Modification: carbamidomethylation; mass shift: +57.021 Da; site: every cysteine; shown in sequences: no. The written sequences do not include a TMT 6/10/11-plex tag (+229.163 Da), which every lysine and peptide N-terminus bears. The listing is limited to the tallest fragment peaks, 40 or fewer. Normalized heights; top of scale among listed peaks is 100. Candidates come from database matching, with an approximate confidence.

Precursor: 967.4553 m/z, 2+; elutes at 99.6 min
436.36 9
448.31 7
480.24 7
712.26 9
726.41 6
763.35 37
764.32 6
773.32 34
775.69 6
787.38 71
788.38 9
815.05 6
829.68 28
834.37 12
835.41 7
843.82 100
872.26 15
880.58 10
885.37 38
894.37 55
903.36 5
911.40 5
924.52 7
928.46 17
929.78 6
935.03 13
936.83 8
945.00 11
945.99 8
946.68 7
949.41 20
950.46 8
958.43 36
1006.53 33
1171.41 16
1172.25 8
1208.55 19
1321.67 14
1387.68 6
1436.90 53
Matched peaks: y6 726.41 | y8 928.46 | y11 1171.41 | y13 1387.68 | b2 448.31 | b5 763.35 | b6 834.37 | b8 1006.53 | b10 1208.55 | b11 1321.67 | b14++ 843.82 | b15++ 894.37 | y4-H2O 480.24 | y8-NH3 911.40 | y15++ or b13++ 787.38 | parent-H2O++ 958.43 | b5 iso1 764.32 | b6 iso1 835.41 | y11 iso1 1172.25
Sequences that fit:
1. MSVTDAGDSDIDHLTQ | very high
PTMs: only the fixed ones | Elemental formula: C76[13C]4H129N20[15N]O32S | Theoretical neutral mass: 1932.8938 Da | Precursor mass error: +1.2 ppm | Bond coverage: 9 of 15 | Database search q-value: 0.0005 | Protein match: 60S ribosomal protein L30 (PAPYR_9459, A0ABQ8UCE6) | Protein's organism: Paratrimastix pyriformis | Precursor neutral mass: 1932.896 Da | Order not shown by the fragments: M1-S2, T4-D5, G7-D8, S9-D10, D12-L14

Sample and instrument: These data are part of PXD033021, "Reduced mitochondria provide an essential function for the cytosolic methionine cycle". Sample origin: Paratrimastix pyriformis. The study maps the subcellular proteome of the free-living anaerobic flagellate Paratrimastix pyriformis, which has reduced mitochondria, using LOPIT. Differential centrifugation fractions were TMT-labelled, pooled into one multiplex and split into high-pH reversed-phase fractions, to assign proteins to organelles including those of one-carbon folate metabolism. Conditions of this sample: material: cells; tmt channels: differential centrifugation subcellular fractions (LOPIT). Digestion: trypsin. Instrument: Orbitrap Fusion, CID. MS2 resolution: low (0.5 m/z tolerance).